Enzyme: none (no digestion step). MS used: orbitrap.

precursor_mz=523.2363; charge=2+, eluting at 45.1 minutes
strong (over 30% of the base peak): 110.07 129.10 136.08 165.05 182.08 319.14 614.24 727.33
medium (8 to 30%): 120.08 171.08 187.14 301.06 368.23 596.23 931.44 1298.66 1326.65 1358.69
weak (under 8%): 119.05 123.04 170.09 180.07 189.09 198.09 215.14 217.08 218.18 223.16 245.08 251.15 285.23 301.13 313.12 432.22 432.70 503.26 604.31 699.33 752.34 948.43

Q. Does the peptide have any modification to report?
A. Reportable modification: yes; cyclisation to pyroglutamate on the N-terminus.

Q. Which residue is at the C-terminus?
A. Y (tyrosine).

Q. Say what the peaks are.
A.
mz,ion
110.07,Imm-H
136.08,Imm-Y
171.08,a2
182.08,y1
223.16,internal LH-CO
251.15,internal LH
301.13,y2-H2O
313.12,b3
319.14,y2
432.22,y3
432.70,b8 2+
503.26,y4
596.23,b6-H2O
604.31,y5
614.24,b6
699.33,a7
727.33,b7

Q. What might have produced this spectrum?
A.
1. (pyro)-QSNETALHY (99%)